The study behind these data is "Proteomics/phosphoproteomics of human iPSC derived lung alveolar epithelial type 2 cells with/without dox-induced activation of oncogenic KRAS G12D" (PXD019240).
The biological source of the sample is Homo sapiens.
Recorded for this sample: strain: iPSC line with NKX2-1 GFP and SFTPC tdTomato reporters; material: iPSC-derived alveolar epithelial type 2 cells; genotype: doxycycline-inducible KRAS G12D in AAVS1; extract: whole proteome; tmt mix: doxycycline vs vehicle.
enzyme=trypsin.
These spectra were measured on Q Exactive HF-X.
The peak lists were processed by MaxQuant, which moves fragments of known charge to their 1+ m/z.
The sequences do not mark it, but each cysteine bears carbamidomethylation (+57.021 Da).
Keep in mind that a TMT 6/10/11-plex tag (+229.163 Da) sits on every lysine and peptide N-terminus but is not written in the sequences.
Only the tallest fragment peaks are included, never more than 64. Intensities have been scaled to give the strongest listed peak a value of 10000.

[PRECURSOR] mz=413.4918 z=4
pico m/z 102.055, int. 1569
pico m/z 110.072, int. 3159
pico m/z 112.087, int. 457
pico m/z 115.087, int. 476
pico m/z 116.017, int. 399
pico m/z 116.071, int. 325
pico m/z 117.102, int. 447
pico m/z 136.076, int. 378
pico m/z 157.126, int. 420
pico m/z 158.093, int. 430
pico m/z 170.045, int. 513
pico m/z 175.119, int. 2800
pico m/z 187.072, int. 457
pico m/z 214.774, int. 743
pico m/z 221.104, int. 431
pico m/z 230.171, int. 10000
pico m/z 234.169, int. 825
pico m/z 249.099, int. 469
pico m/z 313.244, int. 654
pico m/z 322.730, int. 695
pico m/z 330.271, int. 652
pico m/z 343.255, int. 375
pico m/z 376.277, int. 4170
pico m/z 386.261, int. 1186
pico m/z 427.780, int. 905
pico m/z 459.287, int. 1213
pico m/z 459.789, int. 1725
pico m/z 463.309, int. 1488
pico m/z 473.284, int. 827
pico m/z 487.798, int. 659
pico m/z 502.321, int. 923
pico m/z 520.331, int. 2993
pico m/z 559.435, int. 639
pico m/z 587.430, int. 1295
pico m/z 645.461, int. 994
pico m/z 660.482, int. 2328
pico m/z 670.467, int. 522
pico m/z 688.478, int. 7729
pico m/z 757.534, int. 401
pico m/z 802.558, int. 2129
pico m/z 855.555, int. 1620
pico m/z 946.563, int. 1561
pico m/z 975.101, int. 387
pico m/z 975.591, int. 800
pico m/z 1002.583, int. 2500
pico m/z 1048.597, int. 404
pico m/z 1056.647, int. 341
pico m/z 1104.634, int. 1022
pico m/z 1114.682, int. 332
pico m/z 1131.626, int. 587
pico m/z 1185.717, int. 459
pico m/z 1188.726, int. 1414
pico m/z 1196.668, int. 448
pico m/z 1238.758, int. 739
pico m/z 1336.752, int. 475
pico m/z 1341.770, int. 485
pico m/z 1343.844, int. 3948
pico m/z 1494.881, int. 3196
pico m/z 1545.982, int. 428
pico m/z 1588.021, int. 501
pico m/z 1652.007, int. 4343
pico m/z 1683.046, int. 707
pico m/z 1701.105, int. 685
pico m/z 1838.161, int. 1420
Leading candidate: KTPCGEGSK
Probability correct: 99%
Precursor error: +0.1 ppm; Share of listed intensity explained: 43%; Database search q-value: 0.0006; Protein's organism: Homo sapiens; Observed mass: 1649.938 Da; Residues whose order the peaks leave open: P3-C4
Peak labels: 102.06 imm. E; 230.17 whole tag; 376.28 y(1); 463.31 y(2); 473.28 b(4) 2+; 502.32 y(3)-H2O; 520.33 y(3); 559.44 a(1); 587.43 b(1); 660.48 a(2); 670.47 b(2)-H2O; 688.48 b(2); 757.53 a(3); 1002.58 b(5); 1131.63 b(6)